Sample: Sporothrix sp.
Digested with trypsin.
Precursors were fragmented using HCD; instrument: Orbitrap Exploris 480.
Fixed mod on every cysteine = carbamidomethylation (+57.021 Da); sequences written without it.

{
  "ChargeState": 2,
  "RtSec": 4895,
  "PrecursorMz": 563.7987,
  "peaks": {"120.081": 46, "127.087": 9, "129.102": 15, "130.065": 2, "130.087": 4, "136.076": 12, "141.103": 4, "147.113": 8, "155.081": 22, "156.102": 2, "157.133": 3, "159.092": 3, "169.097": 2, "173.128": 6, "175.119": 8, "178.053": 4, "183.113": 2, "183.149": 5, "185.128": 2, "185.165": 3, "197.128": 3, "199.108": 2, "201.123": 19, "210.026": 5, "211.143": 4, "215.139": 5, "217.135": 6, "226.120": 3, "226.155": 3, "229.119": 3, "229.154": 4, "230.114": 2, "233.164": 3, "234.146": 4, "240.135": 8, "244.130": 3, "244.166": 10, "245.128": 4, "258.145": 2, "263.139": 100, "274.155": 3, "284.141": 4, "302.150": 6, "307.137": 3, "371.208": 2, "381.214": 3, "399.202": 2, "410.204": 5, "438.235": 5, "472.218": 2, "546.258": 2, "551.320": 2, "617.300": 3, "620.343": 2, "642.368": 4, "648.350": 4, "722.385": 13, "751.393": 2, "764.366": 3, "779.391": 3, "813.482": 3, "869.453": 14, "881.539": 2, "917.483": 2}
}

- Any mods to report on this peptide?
  Nope.

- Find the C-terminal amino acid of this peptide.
  Lysine, written K.

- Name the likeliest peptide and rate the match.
  * GSIFGNLGFSK 99%

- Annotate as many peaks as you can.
  120.08	imm(F)
129.10	y1-H2O
130.09	y1-NH3
147.11	y1
234.15	y2
240.14	b3-H2O
258.15	b3
381.21	y3
438.24	y4
551.32	y5
722.39	y7
869.45	y8

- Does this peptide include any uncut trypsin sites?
  No, none.

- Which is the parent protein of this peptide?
  PH domain-containing protein (SEUCBS140593_000549, A0ABP0AQN6, Sporothrix eucalyptigena), residues 364 to 374.